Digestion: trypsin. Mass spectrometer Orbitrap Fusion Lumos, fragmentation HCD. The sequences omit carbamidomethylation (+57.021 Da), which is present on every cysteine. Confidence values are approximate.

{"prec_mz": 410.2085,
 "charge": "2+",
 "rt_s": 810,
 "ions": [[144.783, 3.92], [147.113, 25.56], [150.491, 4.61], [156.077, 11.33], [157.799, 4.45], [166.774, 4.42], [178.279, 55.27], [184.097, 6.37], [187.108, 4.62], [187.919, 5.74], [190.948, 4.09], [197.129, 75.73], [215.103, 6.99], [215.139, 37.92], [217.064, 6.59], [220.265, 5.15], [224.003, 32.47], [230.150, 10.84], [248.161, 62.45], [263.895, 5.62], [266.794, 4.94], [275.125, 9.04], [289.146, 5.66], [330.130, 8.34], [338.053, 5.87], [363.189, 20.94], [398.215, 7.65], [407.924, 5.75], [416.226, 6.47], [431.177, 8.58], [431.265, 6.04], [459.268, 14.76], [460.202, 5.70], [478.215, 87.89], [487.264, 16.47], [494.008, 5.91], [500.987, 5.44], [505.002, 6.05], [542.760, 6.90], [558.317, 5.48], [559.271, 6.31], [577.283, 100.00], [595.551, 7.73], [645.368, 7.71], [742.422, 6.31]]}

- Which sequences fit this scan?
  1. EIVDDTK	98%

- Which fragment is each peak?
  y5+ (577.28), y4+ (478.22), y2+ (248.16), a2+ (215.14), y1+ (147.11), y3+ (363.19), y2-H2O+ (230.15), internal VDDT (431.18), internal VDD (330.13), internal VD (215.10), y5-H2O+ (559.27), y4-H2O+ (460.20), y5++ (289.15), internal VD-CO (187.11)

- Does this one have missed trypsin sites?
  None present.

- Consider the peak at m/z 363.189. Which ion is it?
  The signal at m/z 363.189 is annotated y3+: the last 3 residues (DTK), charge 1+.

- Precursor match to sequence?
  The calculated m/z comes out at 410.2084, for an error of +0.3 ppm.

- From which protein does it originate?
  Box C/D snoRNA protein 1 (ZNHIT6, Q9NWK9, Homo sapiens), residues 192 to 198.